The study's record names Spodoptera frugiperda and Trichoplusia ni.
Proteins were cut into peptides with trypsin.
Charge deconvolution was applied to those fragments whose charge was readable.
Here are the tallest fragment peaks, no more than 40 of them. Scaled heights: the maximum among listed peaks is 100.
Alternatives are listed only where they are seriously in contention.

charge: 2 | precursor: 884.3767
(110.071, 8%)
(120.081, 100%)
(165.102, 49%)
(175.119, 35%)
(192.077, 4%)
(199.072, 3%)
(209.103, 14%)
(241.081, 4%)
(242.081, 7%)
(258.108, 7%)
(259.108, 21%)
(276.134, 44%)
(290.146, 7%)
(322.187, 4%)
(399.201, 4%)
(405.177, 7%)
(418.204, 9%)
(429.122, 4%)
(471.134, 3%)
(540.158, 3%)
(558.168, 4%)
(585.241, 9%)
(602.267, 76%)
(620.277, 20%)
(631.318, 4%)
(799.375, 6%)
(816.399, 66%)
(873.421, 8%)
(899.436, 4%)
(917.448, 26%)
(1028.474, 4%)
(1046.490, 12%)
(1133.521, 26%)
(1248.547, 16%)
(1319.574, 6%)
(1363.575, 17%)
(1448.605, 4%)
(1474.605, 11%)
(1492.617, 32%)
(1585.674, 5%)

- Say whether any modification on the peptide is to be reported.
  The answer is yes: oxidation on W11.

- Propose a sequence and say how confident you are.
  {"FQEDDSETPVW(ox)QDR": "90%"}

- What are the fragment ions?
  immonium F: 120.081
y(1): 175.119
internal QE: 258.108
b(2)-NH3: 259.108
b(2): 276.134
y(2): 290.146
internal PVW(ox): 399.201
b(3): 405.177
y(3): 418.204
y(4)-H2O: 602.267
y(4): 620.277
y(6)-NH3: 799.375
y(6): 816.399
y(7)-H2O: 899.436
y(7): 917.448
y(8)-H2O: 1028.474
y(8): 1046.490
y(9): 1133.521
y(10): 1248.547
y(11): 1363.575
y(12)-H2O: 1474.605
y(12): 1492.617